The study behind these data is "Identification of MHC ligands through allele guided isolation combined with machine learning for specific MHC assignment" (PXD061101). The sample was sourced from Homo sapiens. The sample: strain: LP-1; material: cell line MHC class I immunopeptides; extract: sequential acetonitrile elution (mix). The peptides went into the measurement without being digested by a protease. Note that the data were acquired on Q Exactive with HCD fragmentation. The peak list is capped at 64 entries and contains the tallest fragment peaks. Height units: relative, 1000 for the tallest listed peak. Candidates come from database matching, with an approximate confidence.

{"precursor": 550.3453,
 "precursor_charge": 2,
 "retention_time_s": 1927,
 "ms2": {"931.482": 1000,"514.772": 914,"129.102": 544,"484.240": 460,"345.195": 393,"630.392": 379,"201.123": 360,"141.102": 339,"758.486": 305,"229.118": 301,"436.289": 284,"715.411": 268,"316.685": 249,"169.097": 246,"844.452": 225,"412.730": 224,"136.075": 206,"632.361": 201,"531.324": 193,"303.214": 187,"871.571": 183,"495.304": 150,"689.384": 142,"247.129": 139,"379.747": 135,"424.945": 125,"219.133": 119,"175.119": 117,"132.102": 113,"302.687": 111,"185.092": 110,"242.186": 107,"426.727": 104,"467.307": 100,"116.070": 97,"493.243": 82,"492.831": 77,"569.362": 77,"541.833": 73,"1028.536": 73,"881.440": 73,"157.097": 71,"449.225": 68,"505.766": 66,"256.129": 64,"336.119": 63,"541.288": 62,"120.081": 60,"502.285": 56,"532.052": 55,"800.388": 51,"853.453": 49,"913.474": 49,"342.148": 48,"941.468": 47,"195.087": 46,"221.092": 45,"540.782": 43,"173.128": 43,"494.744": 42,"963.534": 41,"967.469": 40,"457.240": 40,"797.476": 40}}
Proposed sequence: DILKVVEKR
Estimated confidence: very strong
PTMs: none; Elemental formula: C49H90N14O14; Calculated mass: 1098.6761 Da; Error: -0.0 ppm; Cleavages seen: 7 of 8; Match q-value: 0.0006; From protein: Protein PRRC2C (PRRC2C, Q9Y520); Location: 212-220; Taxon: Homo sapiens; Observed mass: 1098.676 Da; Order taken from the database: V6-E7
Peak identities: 175.119 (y1); 303.214 (y2); 531.324 (y4); 630.392 (y5); 758.486 (y6); 379.747 (y6^2); 871.571 (y7); 436.289 (y7^2); 492.831 (y8^2); 229.118 (b2); 569.362 (b5); 797.476 (b7); 201.123 (a2); 541.833 (precursor-NH3^2)
Further peaks fit a co-eluting peptide: RPQIHGYDL/2 at m/z 549.79, with 132.102 (y1); 247.129 (y2); 495.304 (b4); 632.361 (b5); 689.384 (b6); 967.469 (b8)